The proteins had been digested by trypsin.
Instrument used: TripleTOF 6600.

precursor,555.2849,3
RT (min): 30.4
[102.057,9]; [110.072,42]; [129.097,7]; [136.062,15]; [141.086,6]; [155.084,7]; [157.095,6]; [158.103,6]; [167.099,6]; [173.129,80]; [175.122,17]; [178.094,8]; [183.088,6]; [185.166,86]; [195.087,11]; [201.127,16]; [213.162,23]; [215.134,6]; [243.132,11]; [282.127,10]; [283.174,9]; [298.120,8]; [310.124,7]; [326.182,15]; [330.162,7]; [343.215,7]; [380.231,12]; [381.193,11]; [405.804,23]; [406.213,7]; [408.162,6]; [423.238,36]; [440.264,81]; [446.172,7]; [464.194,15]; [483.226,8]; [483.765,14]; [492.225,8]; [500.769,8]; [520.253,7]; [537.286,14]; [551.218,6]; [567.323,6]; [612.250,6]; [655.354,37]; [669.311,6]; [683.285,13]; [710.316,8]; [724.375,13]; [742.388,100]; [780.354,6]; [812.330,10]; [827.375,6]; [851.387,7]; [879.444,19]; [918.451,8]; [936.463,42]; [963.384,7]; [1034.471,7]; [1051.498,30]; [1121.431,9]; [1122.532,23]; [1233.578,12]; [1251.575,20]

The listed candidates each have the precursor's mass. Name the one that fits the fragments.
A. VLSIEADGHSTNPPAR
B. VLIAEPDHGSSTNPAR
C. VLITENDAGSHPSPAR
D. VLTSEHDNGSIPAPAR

Option A, VLSIEADGHSTNPPAR. b and y ions with a match: 11 for A, 3 for B, 4 for C and 3 for D.

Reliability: very strong
Labelled peaks:
y1	175.122
y3	343.215
y4	440.264
y6	655.354
y7	742.388
y8	879.444
y9	936.463
y10	1051.498
y11	1122.532
y12	1251.575
b2	213.162
y3-NH3	326.182
y4-NH3	423.238
y5-NH3	537.286
y7-H2O	724.375
y9-H2O	918.451
y10-NH3	1034.471
y12-H2O	1233.578
a2	185.166
internal GH	195.087
immonium H	110.072